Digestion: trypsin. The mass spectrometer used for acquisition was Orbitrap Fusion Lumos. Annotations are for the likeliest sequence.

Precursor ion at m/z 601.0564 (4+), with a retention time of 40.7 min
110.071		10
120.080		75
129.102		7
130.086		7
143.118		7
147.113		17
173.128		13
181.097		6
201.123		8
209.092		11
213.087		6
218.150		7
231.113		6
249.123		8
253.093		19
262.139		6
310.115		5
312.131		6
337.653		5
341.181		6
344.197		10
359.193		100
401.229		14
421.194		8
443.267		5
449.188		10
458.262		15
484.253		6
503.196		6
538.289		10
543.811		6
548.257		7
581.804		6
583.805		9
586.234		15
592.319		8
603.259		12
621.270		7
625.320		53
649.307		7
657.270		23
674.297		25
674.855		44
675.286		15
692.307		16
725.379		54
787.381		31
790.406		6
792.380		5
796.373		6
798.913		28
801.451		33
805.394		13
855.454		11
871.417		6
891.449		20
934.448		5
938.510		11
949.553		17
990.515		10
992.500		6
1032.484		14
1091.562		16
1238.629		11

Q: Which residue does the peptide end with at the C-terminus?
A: Lysine (K)

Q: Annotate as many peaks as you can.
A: 147.11: y1 +K | 262.14: y2 +D | 359.19: y3 +P | 458.26: y4 +V | 801.45: y7 +PFV | 401.23: y7^2 | 938.51: y8 +H | 538.29: y9^2 +H | 581.80: y10^2 +S | 625.32: y11^2 +S | 674.86: y12^2 +V | 725.38: y13^2 +T | 798.91: y14^2 +F | 855.45: y15^2 +L | 621.27: b5 | 692.31: b6 +A | 805.39: b7 +L | 129.10: y1-H2O | 130.09: y1-NH3 | 341.18: y3-H2O | 790.41: y14-NH3^2 | 209.09: b2-NH3 | 503.20: b4-NH3 | 603.26: b5-H2O | 674.30: b6-H2O | 675.29: b6-NH3 | 787.38: b7-H2O | 934.45: b8-H2O | 173.13: internal TV-CO | 201.12: internal TV | 213.09: internal PD | 231.11: internal FT-H2O | 249.12: internal FT | 312.13: internal SSH | 344.20: internal PFV | 443.27: internal PFVV | 449.19: internal SSHH | 110.07: immonium H | 120.08: immonium F

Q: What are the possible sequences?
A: QPFM[Oxidation]TALFTVSSHHPFVVPDK [99%]

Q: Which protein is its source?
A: Sulfatase (CTI18_02365, A0A2G8I9Y1), residues 446 to 466 (other genes whose proteins hold it: 13).

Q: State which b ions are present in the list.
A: b5, b6 and b7.

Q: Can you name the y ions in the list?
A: y1, y2, y3, y4, y7, y8, y9, y10, y11, y12, y13, y14 and y15.

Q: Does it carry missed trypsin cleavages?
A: None.